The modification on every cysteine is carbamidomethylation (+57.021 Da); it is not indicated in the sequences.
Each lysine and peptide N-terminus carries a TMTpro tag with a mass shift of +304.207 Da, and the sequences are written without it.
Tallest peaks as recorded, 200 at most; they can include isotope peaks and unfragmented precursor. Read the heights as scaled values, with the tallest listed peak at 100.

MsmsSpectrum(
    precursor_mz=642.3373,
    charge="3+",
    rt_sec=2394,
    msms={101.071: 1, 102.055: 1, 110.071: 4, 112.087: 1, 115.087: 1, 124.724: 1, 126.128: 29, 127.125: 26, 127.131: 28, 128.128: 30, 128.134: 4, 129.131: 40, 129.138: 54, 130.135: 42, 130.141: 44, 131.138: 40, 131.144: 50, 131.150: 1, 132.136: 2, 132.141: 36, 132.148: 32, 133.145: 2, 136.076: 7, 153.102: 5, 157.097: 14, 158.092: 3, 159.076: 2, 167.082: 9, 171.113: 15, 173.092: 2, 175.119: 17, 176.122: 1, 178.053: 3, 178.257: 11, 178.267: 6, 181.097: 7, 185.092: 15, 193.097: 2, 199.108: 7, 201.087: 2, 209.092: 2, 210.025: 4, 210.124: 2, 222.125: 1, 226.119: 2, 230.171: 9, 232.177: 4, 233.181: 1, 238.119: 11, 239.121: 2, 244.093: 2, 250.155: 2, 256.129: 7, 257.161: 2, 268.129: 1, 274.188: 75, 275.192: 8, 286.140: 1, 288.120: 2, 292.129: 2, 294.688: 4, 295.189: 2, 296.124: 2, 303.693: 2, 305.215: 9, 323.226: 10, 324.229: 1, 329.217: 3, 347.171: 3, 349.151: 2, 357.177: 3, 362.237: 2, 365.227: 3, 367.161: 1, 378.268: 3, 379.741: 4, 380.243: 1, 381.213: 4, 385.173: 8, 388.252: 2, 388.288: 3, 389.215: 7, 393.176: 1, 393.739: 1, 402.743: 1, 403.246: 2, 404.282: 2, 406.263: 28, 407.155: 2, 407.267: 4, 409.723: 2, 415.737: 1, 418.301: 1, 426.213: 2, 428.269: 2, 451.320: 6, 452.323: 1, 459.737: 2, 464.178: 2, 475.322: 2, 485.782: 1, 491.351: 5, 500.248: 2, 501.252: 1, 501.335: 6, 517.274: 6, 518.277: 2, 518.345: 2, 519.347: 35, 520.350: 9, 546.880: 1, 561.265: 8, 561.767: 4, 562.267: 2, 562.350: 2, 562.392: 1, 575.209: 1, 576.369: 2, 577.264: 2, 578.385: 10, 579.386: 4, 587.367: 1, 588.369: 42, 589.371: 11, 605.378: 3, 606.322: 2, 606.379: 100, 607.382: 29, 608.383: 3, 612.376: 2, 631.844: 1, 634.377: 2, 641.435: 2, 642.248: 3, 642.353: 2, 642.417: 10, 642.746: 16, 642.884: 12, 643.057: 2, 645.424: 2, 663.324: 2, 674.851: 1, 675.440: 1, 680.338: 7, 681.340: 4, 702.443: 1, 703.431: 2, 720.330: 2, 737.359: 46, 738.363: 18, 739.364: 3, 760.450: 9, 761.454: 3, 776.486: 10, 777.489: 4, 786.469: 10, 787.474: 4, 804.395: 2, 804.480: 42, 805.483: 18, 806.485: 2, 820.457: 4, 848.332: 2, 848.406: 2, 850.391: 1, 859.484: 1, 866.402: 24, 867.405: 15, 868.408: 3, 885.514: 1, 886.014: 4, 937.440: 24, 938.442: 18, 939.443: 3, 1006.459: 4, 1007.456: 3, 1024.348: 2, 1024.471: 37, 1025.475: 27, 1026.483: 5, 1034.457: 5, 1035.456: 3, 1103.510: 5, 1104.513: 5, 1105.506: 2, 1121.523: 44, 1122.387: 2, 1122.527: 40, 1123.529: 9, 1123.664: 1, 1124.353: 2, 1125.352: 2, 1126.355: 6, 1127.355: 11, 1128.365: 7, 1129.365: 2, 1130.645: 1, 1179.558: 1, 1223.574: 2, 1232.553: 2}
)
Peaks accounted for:
mz,ion
101.071,imm(Q)
102.055,imm(E)
112.087,imm(R-NH3)
126.128,reporter ion
127.125,reporter ion
127.131,reporter ion
128.128,reporter ion
128.134,reporter ion
129.131,reporter ion
129.138,reporter ion
130.135,reporter ion
130.141,reporter ion
131.138,reporter ion
131.144,reporter ion
131.150,reporter ion
132.136,reporter ion
132.141,reporter ion
132.148,reporter ion
133.145,reporter ion
136.076,imm(Y)
157.097,internal SP-CO
158.092,y1-NH3
159.076,internal SA
167.082,internal SP-H2O
171.113,internal PT-CO
173.092,internal AE-CO
175.119,y1
176.122,y1+i
181.097,internal PT-H2O
185.092,internal SP
199.108,internal PT
201.087,internal AE
238.119,internal PSA-H2O
239.121,internal PSA-H2O+i
244.093,internal QD
256.129,internal PSA
257.161,y2-NH3
268.129,internal SPT-H2O
274.188,y2
275.192,y2+i
286.140,internal SPT
288.120,internal SAE
292.129,internal YQ
305.215,whole tag
349.151,internal GYQ
357.177,internal TPSA
378.268,a1
385.173,internal PSAE
389.215,y3
406.263,b1
407.155,internal YQD
407.267,b1+i
464.178,internal GYQD
491.351,a2
500.248,y4-NH3
501.335,b2-H2O
517.274,y4
518.277,y4+i
519.347,b2
520.350,b2+i
561.265,y10²⁺
561.767,y10²⁺+i
562.267,y10²⁺+2i
578.385,a3
579.386,a3+i
588.369,b3-H2O
589.371,b3-H2O+i
606.379,b3
607.382,b3+i
608.383,b3+2i
675.440,a4
680.338,y5
681.340,y5+i
703.431,b4
720.330,y6-NH3
737.359,y6
738.363,y6+i
739.364,y6+2i
776.486,a5
777.489,a5+i
786.469,b5-H2O
787.474,b5-H2O+i
804.480,b5
805.483,b5+i
806.485,b5+2i
866.402,y7
867.405,y7+i
868.408,y7+2i
937.440,y8
938.442,y8+i
939.443,y8+2i
1006.459,y9-H2O
1007.456,y9-H2O+i
1024.471,y9
1025.475,y9+i
1026.483,y9+2i
1103.510,y10-H2O
1104.513,y10-H2O+i
1121.523,y10
1122.527,y10+i
1123.529,y10+2i
Assignment: TLSPTPSAEGYQDVR
Est. probability: 99%
Mods: only the fixed ones | Elemental formula: C77[13C]7H134N20[15N]2O29 | Calculated monoisotopic mass: 1923.9863 Da | Explained intensity: 83% | Cleavages seen: 14 of 14 | Source protein: Actin-binding LIM protein 1 (Ablim1, Q8K4G5) | Neutral mass: 1923.990 Da

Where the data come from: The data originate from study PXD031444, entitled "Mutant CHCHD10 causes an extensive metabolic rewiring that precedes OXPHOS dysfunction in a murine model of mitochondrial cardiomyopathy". Origin (species): Mus musculus. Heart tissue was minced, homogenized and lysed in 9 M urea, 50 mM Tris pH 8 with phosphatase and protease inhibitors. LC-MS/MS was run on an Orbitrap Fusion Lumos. Sample conditions: material: heart. Enzymatic digestion was performed using trypsin. Spectra were acquired by HCD fragmentation; the instrument was Orbitrap Fusion Lumos.